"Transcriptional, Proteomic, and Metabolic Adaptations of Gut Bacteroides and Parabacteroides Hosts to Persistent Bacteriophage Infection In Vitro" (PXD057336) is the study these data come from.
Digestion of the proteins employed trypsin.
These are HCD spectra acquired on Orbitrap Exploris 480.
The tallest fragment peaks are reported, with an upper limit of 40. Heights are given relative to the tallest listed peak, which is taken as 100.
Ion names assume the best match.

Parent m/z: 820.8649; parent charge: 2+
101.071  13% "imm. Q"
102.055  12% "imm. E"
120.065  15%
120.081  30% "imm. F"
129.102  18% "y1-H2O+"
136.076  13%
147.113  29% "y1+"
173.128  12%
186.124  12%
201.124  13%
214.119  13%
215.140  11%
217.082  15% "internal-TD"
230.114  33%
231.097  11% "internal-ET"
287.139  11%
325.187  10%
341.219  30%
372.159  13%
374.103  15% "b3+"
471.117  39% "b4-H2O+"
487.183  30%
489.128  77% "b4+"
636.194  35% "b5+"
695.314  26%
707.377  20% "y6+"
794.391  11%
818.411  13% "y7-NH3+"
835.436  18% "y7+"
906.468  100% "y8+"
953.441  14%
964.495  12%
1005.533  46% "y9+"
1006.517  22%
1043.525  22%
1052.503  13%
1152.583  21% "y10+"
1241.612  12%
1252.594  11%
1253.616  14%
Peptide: C[Pyro-carbamidomethyl]ETDFVAQNADFIK (confidence 70%)
Observed mass: 1639.715 Da